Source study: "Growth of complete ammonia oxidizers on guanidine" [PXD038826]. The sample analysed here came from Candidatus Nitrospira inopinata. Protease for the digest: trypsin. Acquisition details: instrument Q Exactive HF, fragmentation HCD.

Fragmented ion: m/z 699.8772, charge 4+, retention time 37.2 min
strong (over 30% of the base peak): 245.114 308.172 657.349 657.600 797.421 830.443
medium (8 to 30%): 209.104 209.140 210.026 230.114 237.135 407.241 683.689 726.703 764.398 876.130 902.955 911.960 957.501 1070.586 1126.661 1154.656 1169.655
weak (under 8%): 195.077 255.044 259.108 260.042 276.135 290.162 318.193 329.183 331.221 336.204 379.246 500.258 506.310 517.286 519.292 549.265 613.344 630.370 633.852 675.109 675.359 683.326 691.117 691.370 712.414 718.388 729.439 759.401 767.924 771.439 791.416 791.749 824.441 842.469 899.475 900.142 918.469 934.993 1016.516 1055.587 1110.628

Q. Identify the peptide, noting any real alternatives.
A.
* VAHVVLEGRGDEVGTSAYNLVLGERR (confident)

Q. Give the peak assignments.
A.
331.221 → y2
517.286 → y4
630.370 → y5
729.439 → y6
718.388 → y13++
767.924 → y14++
918.469 → y17++
683.689 → y19+++
726.703 → y20+++
764.398 → y21+++
797.421 → y22+++
830.443 → y23+++
876.130 → y24+++
657.349 → y24++++
675.109 → y25++++
308.172 → b3
407.241 → b4
506.310 → b5
500.258 → y4-NH3
613.344 → y5-NH3
712.414 → y6-NH3
1016.516 → y19-NH3++
290.162 → b3-H2O
911.960 → b18-H2O++
379.246 → a4
209.104 → internal AH
209.140 → internal HV-CO
237.135 → internal HV
336.204 → internal HVV
657.600 → y24++++ M+1
675.359 → y25++++ M+1